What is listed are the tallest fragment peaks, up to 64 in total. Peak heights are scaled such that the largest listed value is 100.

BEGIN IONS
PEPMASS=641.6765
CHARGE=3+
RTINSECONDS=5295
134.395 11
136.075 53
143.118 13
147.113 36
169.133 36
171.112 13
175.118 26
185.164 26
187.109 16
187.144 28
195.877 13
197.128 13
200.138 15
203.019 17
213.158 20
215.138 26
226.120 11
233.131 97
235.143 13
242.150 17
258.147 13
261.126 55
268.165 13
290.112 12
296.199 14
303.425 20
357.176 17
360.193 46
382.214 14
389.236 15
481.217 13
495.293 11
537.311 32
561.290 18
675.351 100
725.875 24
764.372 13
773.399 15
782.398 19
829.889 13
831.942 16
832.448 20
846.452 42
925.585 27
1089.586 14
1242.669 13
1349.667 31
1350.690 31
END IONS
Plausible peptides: {"M(ox)LVITPYDKTAIGDIEK": "very strong"}
Formula: C86H143N19O28S
Error: +0.3 ppm
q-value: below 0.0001
Source protein: Ribosome-recycling factor (frr, A0ABM5LWC9)
Residues: 64-80
Observed mass: 1922.008 Da
Residues the ladder does not order: M1-L2, P6-Y7, D8-K9, T10-I12, G13-D14, I15-E16
Fragment matches: {"imm(Y)": 136.075, "IG-CO internal": 143.118, "y1": 147.113, "IG internal": 171.112, "LV-CO internal": 185.164, "IT-CO internal": 187.144, "b2-CH4SO": 197.128, "LV internal": 213.158, "IT internal": 215.138, "a2": 233.131, "AIG internal": 242.150, "y2-H2O": 258.147, "b2": 261.126, "AIGD internal": 357.176, "b3": 360.193, "y3": 389.236, "y5": 561.290, "y12²⁺": 675.351, "y13²⁺": 725.875, "y14-H2O²⁺": 773.399, "y15²⁺": 831.942, "y15²⁺+i": 832.448, "y8": 846.452, "y10": 1089.586}

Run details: Organism(s): Bacillus atrophaeus ATCC 9372. Sample conditions: strain: ATCC 9372; material: spores; extract: SDS-PAGE single band, trypsin digest. The peptides come from proteins digested with trypsin. Instrument for these spectra: Q Exactive HF.